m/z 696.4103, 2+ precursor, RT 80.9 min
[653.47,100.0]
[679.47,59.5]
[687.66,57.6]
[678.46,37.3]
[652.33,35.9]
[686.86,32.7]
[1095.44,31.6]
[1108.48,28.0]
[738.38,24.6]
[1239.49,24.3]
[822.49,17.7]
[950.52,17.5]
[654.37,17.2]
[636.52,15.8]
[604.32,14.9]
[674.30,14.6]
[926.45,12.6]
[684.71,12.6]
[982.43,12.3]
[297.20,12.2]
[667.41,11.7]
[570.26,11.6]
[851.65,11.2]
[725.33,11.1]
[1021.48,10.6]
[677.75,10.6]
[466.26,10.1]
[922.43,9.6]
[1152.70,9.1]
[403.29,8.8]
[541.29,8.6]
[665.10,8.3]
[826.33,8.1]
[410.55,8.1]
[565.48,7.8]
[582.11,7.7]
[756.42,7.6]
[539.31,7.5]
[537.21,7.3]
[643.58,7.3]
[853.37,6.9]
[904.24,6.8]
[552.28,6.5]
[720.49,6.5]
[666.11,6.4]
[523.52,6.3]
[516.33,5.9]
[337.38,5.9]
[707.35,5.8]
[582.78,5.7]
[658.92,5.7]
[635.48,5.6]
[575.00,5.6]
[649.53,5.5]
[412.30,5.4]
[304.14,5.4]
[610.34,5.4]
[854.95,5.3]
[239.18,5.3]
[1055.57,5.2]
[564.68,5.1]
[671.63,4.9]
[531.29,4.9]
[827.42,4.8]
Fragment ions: 687.66 is precursor-H2O^2; 1095.44 is b11; 738.38 is y7; 1239.49 is b13; 982.43 is b10; 297.20 is y3; 667.41 is y6; 851.65 is y8; 725.33 is b8; 922.43 is y9; 1152.70 is b12; 541.29 is b6; 539.31 is y5; 853.37 is b9; 720.49 is y7-H2O; 707.35 is b8-H2O; 610.34 is y12^2
Suggested sequence: TALALAIAQELGSK[+6.0201]
Assignment confidence: 99%
Explained intensity: 28%; Cleavages seen: 10 of 13; From protein: RuvB-like 1 (Ruvbl1, P60122); Location: 77-90

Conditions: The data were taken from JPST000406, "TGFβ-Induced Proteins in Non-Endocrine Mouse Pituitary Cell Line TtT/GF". The origin of the sample is Mus musculus. Experimental condition: strain: TtT/GF; material: cultured cells; silac mix: vehicle (light) and TGFβ (heavy); fraction: fraction 10. Peptides were produced with trypsin as the protease. MS instrument: LTQ Orbitrap. Fragments were measured at unit resolution, so match them within 0.5 m/z.